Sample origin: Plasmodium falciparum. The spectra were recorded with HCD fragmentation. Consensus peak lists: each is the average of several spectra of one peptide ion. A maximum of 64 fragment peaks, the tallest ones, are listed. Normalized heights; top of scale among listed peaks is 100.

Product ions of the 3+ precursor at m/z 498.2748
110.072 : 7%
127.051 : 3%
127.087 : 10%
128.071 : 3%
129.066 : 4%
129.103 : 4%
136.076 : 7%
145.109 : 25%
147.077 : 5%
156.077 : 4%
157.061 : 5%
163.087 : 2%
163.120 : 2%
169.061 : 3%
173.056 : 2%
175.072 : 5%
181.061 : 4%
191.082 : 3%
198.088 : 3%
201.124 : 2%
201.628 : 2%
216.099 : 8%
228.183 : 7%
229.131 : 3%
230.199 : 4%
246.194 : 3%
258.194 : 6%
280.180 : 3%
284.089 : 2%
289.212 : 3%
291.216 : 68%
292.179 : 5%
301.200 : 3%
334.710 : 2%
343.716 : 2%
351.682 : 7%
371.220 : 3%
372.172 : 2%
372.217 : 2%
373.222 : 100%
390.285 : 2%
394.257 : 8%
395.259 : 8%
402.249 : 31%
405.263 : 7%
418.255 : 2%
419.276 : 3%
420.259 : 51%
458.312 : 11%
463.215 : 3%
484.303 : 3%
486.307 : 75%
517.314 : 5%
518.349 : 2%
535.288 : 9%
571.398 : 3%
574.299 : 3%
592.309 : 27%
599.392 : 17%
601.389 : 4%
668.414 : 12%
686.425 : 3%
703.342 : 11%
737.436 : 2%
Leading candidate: (+144.10)-IDILSSQGDEK(+144.10)
Probability: 99%
Modifications: an iTRAQ 4-plex tag on the N-terminus and an iTRAQ 4-plex tag on K11
Chemical formula: C58[13C]6H109N15[15N]2O23
Matched intensity: 77%
Peaks accounted for:
intact tag	145.109
internal SS-CO	147.077
internal SS-H2O	157.061
internal GD	173.056
internal SS	175.072
internal SQ-H2O	198.088
internal LS	201.124
y2-H2O^2	201.628
internal SQ	216.099
a1	230.199
b1	258.194
y1	291.216
y5-H2O^2	351.682
b2	373.222
y2-H2O	402.249
y2	420.259
a3	458.312
b3	486.307
y3	535.288
a4	571.398
y4-H2O	574.299
y4	592.309
b4	599.392
b5-H2O	668.414
b5	686.425
y5-NH3	703.342